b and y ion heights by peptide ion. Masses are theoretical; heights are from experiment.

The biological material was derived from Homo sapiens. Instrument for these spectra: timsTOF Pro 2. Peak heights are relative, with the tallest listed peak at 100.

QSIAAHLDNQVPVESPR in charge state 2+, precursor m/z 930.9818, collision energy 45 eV
272.172 98 y2
359.204 47 y3
400.219 100 b4
488.246 21 y4
608.315 66 b6
684.367 44 y6
721.399 43 b7
783.436 20 y7
836.426 28 b8
911.495 61 y8
1025.537 61 y9
1078.528 71 b10
1140.564 97 y10
1177.596 44 b11
1253.648 47 y11
1390.707 7 y12

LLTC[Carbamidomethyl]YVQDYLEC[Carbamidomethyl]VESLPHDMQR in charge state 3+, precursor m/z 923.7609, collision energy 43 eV
434.218 32 y3
488.254 53 b4
549.245 46 y4
651.317 33 b5
686.304 33 y5
750.385 60 b6
750.832 61 y12²⁺
783.357 100 y6
878.444 18 b7
888.906 23 y14²⁺
896.441 19 y7
983.473 12 y8
993.471 56 b8
1010.449 31 y16²⁺
1059.983 57 y17²⁺
1112.515 24 y9
1141.514 47 y18²⁺
1221.530 56 y19²⁺
1272.054 30 y20²⁺
1398.661 46 b11

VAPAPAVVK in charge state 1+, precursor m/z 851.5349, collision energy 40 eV
339.203 24 b4
345.250 35 y3
436.255 46 b5
507.293 34 b6
513.340 54 y5
606.361 53 b7
681.429 100 y7
705.429 27 b8
752.466 25 y8

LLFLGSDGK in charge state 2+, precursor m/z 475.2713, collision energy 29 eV
227.175 35 b2
319.161 47 y3
406.193 57 y4
463.215 36 y5
576.299 29 y6
631.381 27 b6
723.367 100 y7
836.451 44 y8